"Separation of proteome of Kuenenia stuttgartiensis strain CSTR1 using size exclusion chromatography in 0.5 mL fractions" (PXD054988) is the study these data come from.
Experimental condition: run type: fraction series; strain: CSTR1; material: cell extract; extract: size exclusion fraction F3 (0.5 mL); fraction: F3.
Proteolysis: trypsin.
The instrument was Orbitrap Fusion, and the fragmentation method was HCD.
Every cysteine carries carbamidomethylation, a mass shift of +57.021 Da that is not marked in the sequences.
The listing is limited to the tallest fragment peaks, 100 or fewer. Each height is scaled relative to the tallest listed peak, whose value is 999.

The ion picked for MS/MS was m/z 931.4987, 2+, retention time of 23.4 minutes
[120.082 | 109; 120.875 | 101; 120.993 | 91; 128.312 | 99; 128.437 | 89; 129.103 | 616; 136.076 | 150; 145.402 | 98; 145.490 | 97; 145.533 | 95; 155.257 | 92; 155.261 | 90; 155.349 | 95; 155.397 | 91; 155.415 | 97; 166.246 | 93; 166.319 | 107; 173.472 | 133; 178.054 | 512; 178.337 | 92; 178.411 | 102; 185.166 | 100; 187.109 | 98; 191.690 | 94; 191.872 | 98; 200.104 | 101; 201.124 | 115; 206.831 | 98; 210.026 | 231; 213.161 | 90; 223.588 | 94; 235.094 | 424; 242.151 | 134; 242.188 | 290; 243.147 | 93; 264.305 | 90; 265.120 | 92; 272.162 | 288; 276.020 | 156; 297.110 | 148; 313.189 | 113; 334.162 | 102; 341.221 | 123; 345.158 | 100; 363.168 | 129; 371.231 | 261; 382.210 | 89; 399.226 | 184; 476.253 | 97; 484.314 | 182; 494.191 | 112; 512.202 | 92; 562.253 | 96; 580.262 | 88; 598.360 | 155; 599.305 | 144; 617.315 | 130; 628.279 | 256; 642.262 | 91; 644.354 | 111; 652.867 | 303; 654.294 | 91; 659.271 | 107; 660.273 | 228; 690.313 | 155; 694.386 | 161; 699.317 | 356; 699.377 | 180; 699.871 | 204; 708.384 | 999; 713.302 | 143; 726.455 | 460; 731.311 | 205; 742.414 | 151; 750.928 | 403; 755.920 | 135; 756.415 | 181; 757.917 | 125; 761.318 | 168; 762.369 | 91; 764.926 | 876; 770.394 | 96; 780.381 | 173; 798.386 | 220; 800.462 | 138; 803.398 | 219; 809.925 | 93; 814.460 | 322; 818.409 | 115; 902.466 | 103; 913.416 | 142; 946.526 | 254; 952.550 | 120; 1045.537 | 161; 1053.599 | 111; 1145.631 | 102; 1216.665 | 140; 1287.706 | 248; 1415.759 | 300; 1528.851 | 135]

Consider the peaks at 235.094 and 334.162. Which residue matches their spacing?
The separation is 99.068, consistent with valine (V) at residue mass 99.068.

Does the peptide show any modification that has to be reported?
Negative.

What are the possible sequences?
IKEINKPETYAQLVSE (98%)

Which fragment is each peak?
immonium Y at 136.076, y2 at 235.094, b2 at 242.188, AQL internal at 313.189, y3 at 334.162, QLV internal at 341.221, YAQ internal at 363.168, b3 at 371.231, YAQL internal at 476.253, b4 at 484.314, PETYA internal at 562.253, b5 at 598.360, b11++ at 644.354, PETYAQ internal at 690.313, b12-H2O++ at 699.377, b12-NH3++ at 699.871, b12++ at 708.384, b6 at 726.455, b13-H2O++ at 755.920, b13-NH3++ at 756.415, b13++ at 764.926, b14++ at 814.460, b8 at 952.550, b9 at 1053.599, b10 at 1216.665, b11 at 1287.706, b12 at 1415.759, b13 at 1528.851

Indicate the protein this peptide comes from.
Small ribosomal subunit protein uS3 (rpsC, Q1Q151, Kuenenia stuttgartiensis), residues 103 to 118.

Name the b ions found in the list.
b2, b3, b4, b5, b6, b8, b9, b10, b11, b12, b13 and b14.

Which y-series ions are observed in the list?
y2 and y3.